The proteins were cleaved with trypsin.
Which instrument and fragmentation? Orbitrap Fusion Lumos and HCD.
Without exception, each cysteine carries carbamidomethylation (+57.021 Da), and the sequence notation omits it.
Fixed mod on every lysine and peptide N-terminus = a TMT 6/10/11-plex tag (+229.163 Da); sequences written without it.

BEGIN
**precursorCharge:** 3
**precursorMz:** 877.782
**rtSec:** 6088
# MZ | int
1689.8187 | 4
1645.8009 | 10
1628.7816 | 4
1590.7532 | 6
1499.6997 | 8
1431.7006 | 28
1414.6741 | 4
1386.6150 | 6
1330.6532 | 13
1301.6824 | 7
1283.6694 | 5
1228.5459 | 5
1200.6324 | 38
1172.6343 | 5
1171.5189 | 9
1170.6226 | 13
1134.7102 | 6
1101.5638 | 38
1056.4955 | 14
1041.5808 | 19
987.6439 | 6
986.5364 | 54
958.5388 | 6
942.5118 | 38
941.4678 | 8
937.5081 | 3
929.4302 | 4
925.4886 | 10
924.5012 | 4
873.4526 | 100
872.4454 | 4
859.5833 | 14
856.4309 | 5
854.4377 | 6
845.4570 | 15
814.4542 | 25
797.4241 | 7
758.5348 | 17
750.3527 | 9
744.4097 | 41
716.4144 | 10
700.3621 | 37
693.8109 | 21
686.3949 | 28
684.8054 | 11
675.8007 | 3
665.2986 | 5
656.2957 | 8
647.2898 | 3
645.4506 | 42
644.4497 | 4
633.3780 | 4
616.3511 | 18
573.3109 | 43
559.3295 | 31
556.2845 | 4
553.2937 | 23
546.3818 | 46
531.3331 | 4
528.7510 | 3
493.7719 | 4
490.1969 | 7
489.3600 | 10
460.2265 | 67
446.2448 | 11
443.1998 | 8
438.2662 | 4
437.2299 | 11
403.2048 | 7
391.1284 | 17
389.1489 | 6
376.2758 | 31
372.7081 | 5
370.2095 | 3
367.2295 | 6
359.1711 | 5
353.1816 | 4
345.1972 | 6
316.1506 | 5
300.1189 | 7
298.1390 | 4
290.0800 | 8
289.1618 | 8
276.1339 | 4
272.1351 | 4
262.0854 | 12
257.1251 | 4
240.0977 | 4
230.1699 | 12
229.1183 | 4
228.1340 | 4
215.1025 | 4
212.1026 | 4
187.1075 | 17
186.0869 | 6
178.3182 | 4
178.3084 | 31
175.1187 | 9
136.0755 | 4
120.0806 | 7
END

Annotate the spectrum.
ion	m/z
y1	175.1187
y2	289.1618
y3	403.2048
y4	460.2265
y5	573.3109
y6	686.3949
y7	814.4542
y8	942.5118
y9	1041.5808
y10	1170.6226
y11	1330.6532
y12	1431.7006
y14	1645.8009
b1	345.1972
b2	446.2448
b3	559.3295
b4	616.3511
b5	744.4097
b6	873.4526
b7	986.5364
b8	1101.5638
b9	1200.6324
b10	1301.6824
b12	1590.7532
b13	1689.8187
y2-17	272.1351
y4-17	443.1998
y5-17	556.2845
y7-17	797.4241
y8-17	925.4886
y12-17	1414.6741
y14-17	1628.7816
b6-17	856.4309
b10-18	1283.6694
a3	531.3331
a5	716.4144
a6	845.4570
a7	958.5388
a9	1172.6343
int GQ	186.0869
int N[Deamidated]V-28	187.1075
int N[Deamidated]V	215.1025
int VQ	228.1340
int IN[Deamidated]	229.1183
int QQ	257.1251
int TC	262.0854
int CE	290.0800
int N[Deamidated]VT-18	298.1390
int N[Deamidated]VT	316.1506
int QQL	370.2095
int CEV	389.1489
int TCE	391.1284
int VTCE	490.1969
whole tag	230.1699

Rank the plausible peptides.
1. DTLGQEIN[Deamidated]VTCEVQQLLGNNR, probability 99%

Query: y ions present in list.
y1, y2, y3, y4, y5, y6, y7, y8, y9, y10, y11, y12 and y14.

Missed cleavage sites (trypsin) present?
No, none.